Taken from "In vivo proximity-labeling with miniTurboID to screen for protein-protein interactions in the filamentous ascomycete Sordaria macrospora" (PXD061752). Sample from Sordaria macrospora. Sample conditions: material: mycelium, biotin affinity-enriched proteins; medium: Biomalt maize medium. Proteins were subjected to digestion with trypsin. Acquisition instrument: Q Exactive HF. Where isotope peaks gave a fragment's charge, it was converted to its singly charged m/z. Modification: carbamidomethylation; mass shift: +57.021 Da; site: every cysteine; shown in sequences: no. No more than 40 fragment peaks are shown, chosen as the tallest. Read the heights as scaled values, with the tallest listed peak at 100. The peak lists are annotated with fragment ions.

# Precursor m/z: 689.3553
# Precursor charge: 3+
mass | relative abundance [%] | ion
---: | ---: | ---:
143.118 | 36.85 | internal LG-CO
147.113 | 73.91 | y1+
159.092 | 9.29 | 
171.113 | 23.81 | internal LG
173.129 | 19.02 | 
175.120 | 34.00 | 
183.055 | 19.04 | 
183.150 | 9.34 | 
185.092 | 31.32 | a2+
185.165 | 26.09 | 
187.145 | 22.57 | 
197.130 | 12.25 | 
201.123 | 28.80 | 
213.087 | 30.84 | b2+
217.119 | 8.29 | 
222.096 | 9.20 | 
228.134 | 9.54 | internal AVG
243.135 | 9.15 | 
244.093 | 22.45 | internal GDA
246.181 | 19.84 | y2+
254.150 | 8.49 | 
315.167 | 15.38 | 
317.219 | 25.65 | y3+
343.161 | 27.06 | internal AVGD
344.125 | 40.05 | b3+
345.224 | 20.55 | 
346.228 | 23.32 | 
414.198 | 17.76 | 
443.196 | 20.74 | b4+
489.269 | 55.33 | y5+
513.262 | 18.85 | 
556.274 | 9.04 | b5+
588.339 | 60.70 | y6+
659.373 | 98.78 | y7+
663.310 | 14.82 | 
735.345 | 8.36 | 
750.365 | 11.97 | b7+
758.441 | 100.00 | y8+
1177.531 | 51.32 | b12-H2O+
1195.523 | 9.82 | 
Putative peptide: DPMVLGHESAGTIVAVGDAVK
Confidence: 0.99
Molecular formula: C89H148N24O30S | Calculated mass: 2065.0514 Da | Matched intensity: 69% | Bonds covered: 12 of 20 | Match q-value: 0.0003 | Protein: L-arabinitol 4-dehydrogenase (SMACR_01577, A0A8S9A1I1) | Protein's organism: Sordaria macrospora